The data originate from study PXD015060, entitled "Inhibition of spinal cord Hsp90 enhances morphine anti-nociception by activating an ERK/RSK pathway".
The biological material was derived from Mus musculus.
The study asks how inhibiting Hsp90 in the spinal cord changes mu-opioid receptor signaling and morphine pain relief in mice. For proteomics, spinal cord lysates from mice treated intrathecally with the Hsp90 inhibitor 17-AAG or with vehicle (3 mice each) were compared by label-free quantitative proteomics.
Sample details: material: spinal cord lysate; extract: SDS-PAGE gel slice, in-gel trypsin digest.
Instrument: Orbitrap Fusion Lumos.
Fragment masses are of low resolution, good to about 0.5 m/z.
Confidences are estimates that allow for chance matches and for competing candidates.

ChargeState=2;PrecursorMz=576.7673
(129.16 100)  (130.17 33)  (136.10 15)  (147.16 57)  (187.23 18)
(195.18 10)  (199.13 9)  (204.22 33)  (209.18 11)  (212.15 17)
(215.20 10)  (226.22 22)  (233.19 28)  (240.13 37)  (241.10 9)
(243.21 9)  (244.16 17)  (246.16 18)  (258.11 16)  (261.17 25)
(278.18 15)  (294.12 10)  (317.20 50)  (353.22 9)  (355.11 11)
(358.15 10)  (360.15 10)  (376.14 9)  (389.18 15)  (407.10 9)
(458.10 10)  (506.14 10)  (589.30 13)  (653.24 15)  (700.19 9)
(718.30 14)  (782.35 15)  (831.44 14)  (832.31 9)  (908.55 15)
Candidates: {"EQLEM(ox)VEMK": "confident, 99%"}
Formula: C47H81N11O18S2
Monoisotopic mass: 1151.5202 Da
Intensity explained: 44%
Taxon: Mus musculus
Residues whose order the peaks leave open: E1-Q2
Marked peaks:
129.16 → y1-H2O
147.16 → y1
240.13 → b2-H2O
258.11 → b2
261.17 → y2-NH3
278.18 → y2
353.22 → b3-H2O
389.18 → y3-H2O
407.10 → y3
506.14 → y4
653.24 → y5
718.30 → a6
782.35 → y6